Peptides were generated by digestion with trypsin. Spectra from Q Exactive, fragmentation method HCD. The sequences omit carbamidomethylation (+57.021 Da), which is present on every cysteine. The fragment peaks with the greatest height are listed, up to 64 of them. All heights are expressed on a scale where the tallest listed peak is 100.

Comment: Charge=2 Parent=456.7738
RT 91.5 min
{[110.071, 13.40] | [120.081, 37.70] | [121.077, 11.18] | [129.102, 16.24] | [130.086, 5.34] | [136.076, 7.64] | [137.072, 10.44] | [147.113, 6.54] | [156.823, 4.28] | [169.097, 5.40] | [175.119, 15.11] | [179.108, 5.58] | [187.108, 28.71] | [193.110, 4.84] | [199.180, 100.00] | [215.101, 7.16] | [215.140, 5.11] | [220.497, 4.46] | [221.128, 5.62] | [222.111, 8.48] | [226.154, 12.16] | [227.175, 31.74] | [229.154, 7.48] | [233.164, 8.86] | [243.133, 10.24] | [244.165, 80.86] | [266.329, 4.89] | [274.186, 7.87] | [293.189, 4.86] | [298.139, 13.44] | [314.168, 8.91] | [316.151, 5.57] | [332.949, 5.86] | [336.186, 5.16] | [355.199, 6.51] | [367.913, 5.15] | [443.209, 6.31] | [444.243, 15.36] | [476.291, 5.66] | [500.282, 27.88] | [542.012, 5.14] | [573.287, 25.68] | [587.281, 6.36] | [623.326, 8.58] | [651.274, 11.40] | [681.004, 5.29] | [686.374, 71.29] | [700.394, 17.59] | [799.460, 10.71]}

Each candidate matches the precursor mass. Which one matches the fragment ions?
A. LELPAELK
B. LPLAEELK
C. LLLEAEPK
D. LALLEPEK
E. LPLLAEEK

Answer: C
Matched b and y ion counts: 3 for A, 2 for B, 7 for C, 2 for D and 2 for E.

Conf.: secure
Fragment matches: 147.113 [y1]; 244.165 [y2]; 444.243 [y4]; 573.287 [y5]; 686.374 [y6]; 799.460 [y7]; 227.175 [b2]; 129.102 [y1-18]; 130.086 [y1-17]; 226.154 [y2-18]; 355.199 [y3-18]; 199.180 [a2]; 215.140 [internal LE-28]; 243.133 [internal LE]; 298.139 [internal AEP]; 314.168 [internal LEA]